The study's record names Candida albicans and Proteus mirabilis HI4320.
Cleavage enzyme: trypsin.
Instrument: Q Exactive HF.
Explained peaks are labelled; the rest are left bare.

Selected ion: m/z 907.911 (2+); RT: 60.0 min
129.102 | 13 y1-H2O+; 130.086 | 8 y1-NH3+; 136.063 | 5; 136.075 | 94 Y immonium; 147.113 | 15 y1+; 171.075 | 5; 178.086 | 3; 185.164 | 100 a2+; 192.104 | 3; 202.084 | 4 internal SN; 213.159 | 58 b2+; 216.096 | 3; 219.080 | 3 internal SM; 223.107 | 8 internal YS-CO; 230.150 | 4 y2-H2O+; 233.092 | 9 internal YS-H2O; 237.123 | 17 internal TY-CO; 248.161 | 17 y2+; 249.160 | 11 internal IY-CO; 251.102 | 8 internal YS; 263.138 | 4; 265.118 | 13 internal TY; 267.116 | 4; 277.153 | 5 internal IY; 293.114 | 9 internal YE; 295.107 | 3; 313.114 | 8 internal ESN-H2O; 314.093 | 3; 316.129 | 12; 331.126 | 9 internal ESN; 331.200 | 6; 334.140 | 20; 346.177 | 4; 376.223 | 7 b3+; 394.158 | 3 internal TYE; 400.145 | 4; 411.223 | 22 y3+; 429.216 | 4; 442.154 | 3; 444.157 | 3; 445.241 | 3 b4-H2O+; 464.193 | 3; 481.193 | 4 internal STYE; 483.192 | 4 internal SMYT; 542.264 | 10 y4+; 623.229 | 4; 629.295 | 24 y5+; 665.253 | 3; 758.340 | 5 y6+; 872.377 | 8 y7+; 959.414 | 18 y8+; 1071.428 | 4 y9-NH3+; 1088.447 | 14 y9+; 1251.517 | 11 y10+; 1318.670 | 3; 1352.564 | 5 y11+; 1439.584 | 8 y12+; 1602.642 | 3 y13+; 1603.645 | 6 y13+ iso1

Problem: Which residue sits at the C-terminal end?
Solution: Lysine [K].

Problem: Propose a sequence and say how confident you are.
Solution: {"VIYSTYESNESMYTK": "secure, 99%"}

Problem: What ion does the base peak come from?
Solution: The annotation at m/z 185.164 is a2+, which stands for the first 2 residues (VI), charge 1+, minus CO.